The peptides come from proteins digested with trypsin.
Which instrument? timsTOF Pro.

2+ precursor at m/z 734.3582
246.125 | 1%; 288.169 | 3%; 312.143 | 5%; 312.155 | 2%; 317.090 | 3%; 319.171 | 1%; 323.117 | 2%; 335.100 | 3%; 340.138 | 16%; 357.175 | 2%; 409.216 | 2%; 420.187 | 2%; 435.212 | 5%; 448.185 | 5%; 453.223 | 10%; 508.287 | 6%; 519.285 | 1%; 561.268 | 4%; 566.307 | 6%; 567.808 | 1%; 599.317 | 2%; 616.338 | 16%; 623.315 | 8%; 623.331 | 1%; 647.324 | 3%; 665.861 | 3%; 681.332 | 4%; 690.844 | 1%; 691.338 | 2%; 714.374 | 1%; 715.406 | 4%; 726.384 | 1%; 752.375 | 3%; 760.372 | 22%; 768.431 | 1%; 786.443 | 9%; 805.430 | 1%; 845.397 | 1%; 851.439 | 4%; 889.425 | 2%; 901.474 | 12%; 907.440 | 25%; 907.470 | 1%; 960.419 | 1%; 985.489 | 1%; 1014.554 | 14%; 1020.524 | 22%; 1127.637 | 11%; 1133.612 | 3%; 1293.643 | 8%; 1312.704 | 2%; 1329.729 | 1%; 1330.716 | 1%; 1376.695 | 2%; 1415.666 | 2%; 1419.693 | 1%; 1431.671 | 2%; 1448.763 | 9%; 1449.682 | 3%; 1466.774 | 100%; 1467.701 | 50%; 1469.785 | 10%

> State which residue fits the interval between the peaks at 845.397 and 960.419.
The separation is 115.022, consistent with aspartate (D) at residue mass 115.027.

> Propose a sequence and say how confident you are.
1. SSC(+57.02)ILFHDVFSR: 99%

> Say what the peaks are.
409.216 y3 +FSR | 508.287 y4 +V | 623.315 y5 +D | 760.372 y6 +H | 907.440 y7 +F | 1020.524 y8 +L | 1133.612 y9 +I | 1293.643 y10 +C(+57.02) | 647.324 y10^2 | 690.844 y11^2 +S | 335.100 b3 +SSC(+57.02) | 448.185 b4 +I | 561.268 b5 +L | 845.397 b7 +FH | 960.419 b8 +D | 889.425 y7-H2O | 317.090 b3-H2O | 1467.701 precursor

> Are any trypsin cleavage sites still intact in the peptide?
No site was missed.

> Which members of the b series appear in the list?
b3, b4, b5, b7 and b8.